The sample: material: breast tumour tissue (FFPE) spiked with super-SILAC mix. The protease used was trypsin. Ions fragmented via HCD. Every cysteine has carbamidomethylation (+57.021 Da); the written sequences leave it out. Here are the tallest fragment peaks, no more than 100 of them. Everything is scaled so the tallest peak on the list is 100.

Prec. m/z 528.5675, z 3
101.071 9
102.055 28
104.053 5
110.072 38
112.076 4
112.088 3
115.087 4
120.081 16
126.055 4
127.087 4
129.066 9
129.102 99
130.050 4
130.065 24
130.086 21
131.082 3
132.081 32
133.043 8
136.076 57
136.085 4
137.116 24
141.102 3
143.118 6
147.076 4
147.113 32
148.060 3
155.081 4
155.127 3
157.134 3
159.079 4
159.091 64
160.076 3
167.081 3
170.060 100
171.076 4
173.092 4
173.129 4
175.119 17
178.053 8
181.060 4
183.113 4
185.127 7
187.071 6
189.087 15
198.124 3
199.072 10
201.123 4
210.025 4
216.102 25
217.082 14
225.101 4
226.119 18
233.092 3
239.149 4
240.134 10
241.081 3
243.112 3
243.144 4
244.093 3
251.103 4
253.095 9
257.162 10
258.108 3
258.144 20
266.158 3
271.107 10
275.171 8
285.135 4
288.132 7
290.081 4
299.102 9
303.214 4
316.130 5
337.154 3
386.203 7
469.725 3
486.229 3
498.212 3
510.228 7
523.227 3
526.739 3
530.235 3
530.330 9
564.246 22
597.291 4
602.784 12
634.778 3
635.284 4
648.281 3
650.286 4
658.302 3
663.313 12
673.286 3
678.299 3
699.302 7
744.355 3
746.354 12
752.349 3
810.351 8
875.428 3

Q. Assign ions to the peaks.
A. y1 147.11, y2 275.17, y4 564.25, y5 663.31, y6 810.35, y7++ 469.73, y8++ 526.74, y10++ 634.78, y11++ 699.30, b2 316.13, y1-H2O 129.10, y1-NH3 130.09, y2-H2O 257.16, y2-NH3 258.14, y3-H2O 386.20, y6-CH4SO 746.35, y10-CH4SO++ 602.78, a2 288.13, Imm-Q 101.07, Imm-E 102.06, Imm-M 104.05, Imm-C(cam) 133.04, Imm-W 159.09, y10++ isotope 635.28

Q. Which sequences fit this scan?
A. WESENKM(+15.99)VCEQK
Reliability: near certain

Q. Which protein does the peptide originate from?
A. Cellular retinoic acid-binding protein 2 (CRABP2, P29373), residues 88 to 99.

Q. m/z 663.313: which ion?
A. It is y5 at m/z 663.313: the last 5 residues (VCEQK), charge 1+.

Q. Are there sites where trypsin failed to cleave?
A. 1, located after K6.